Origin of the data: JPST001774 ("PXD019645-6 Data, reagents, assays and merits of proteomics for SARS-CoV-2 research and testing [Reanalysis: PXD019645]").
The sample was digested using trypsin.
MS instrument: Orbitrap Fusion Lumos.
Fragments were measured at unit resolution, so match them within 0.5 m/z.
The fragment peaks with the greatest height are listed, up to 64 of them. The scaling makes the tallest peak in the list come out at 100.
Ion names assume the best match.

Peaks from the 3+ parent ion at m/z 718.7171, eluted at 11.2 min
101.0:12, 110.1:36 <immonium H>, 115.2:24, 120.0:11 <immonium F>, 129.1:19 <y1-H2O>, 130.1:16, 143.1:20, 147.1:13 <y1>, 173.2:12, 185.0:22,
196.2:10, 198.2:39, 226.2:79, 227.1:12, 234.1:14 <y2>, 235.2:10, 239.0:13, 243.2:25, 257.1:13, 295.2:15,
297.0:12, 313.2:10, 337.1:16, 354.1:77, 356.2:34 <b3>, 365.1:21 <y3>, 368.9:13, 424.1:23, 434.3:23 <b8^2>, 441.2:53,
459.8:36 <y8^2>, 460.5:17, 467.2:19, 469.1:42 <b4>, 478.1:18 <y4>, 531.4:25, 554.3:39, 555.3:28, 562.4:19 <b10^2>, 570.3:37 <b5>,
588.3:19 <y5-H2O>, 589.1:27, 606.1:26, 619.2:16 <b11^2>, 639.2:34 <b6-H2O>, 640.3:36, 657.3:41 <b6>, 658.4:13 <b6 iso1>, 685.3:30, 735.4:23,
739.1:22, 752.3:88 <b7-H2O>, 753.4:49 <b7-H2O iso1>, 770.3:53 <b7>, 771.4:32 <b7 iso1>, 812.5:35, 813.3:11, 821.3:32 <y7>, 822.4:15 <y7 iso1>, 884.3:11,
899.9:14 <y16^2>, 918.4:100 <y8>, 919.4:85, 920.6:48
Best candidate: FAHLTSLPQQLPSQQLMSK (confidence 99%)
Modified residues: none | Molecular formula: C96H156N26O28S | Calculated monoisotopic mass: 2153.1303 Da | Matched intensity: 45% | Backbone bonds with an ion: 13 of 18 | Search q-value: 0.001 | Neutral mass: 2153.129 Da | Order taken from the database: F1-H3, S13-Q15